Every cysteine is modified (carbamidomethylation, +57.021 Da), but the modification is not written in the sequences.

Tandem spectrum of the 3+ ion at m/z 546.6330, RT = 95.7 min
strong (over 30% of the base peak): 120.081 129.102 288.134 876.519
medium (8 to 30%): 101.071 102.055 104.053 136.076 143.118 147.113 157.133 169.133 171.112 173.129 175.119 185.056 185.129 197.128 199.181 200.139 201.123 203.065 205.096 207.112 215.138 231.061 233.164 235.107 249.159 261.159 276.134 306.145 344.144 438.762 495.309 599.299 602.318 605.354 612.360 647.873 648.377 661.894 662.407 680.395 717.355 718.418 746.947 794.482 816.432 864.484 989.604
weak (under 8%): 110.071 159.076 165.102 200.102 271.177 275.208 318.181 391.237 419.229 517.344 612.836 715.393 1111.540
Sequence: DDIASFLPVYLEKK
Estimated probability: 99%
Bonds covered: 8 of 13
Ions assigned: 102.055: imm(E), 120.081: imm(F), 129.102: y1-H2O+, 136.076: imm(Y), 147.113: y1+, 203.065: a2+, 231.061: b2+, 275.208: y2+, 288.134: ASF-H2O internal, 306.145: ASF internal, 344.144: b3+, 419.229: IASF internal, 438.762: y7++, 495.309: y8++, 602.318: PVYLE internal, 612.360: y10++, 647.873: y11++, 648.377: y11++ isotope, 680.395: y5+, 876.519: y7+, 989.604: y8+

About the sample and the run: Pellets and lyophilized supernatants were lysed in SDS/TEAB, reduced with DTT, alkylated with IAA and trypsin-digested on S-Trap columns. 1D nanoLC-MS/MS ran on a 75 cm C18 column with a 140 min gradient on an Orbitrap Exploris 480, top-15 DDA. The proteins underwent trypsin digestion. Acquired on Orbitrap Exploris 480 with HCD.